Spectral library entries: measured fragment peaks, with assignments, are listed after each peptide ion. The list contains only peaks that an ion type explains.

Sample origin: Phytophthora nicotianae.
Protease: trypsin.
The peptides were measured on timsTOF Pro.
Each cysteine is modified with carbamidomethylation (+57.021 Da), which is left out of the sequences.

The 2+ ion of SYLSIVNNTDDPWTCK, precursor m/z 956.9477
<pre>
1912.896 <100.0> p
691.328 <20.2> y5
1250.516 <13.7> y10
775.349 <12.8> y13^2+
663.374 <12.7> b6
1136.487 <9.0> y9
1349.589 <8.7> y11
408.197 <6.1> y3
1222.565 <5.7> b11
777.419 <3.9> b7
433.211 <3.6> b4-H2O
904.916 <3.3> y15-NH3^2+
413.279 <2.7> int(LSIV)
974.505 <2.6> b9-H2O
891.458 <2.6> b8
251.107 <2.5> b2
546.290 <2.4> b5-H2O
346.177 <2.3> b3-H2O
</pre>
Probability correct: 99%

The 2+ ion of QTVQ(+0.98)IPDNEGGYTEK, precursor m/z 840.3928
<pre>
1679.780 <100.0> p
1109.479 <46.5> y10
571.311 <17.1> b5
458.227 <8.4> b4
554.288 <6.7> b5-NH3
1222.565 <5.4> y11
441.200 <5.2> b4-NH3
1351.607 <5.1> y12
553.301 <3.8> b5-H2O
543.318 <2.4> a5
1450.681 <2.0> y13
897.405 <1.8> y8
1012.425 <1.3> y9
440.213 <1.1> b4-H2O
</pre>
Probability correct: 99%

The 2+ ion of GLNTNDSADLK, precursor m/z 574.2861
<pre>
977.459 <100.0> y9
762.363 <65.6> y7
863.413 <57.7> y8
1147.560 <43.9> p
959.456 <43.5> y9-H2O
960.431 <19.0> y9-NH3
533.294 <12.2> y5
648.318 <11.0> y6
845.399 <9.8> y8-H2O
1001.463 <9.8> b10
871.350 <9.4> b9-NH3
565.275 <6.2> p-H2O^2+
773.338 <5.4> b8
745.340 <5.2> y7-NH3
983.435 <4.6> b10-H2O
386.203 <4.5> b4
</pre>
Probability correct: 99%